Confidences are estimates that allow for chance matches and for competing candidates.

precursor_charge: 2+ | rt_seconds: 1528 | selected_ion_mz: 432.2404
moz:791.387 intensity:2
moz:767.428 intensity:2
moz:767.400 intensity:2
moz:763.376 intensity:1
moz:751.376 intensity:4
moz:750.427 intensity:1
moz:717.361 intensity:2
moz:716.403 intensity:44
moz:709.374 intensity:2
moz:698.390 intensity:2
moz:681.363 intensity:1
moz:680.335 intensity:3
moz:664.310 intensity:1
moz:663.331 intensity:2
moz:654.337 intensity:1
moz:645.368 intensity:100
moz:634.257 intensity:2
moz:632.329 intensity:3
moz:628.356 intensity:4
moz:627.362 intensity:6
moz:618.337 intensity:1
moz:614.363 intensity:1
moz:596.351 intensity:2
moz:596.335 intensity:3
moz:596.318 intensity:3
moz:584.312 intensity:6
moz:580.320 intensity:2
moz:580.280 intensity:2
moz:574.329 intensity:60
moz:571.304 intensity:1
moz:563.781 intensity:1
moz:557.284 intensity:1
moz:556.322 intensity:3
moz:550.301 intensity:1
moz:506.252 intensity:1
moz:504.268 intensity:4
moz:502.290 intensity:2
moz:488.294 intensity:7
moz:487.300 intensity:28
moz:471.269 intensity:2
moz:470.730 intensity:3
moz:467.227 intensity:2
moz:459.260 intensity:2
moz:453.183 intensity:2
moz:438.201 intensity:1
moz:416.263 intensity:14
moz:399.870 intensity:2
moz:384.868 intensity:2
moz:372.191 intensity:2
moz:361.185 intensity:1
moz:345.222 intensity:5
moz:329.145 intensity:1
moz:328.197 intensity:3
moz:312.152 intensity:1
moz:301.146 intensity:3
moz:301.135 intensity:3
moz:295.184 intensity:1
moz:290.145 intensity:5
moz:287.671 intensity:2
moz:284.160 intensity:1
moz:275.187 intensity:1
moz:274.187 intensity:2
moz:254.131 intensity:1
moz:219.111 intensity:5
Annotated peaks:
219.111 b2
274.187 y2
287.671 y6^2
290.145 b3
328.197 y3-17
345.222 y3
416.263 y4
487.300 y5
556.322 y6-18
574.329 y6
627.362 y7-18
645.368 y7
698.390 y8-18
716.403 y8
Best match: FAASAAAVR
Match probability: 0.99
PTMs: none | Molecular formula: C38H62N12O11 | Monoisotopic mass: 862.4661 Da | Precursor error: +0.2 ppm | Matched intensity: 73% | Bond coverage: 7 of 8 | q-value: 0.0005 | Protein: Malate dehydrogenase (mdh, A0A412Z0P5) | Location: 293-301

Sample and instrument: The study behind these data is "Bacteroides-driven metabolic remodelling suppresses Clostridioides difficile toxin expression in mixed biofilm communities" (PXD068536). The sample was obtained from Phocaeicola dorei CL02T00C15. The sample: strain: CL02T00C15; medium: SAB+ broth. Protein cleavage by trypsin. Data were collected on timsTOF Pro.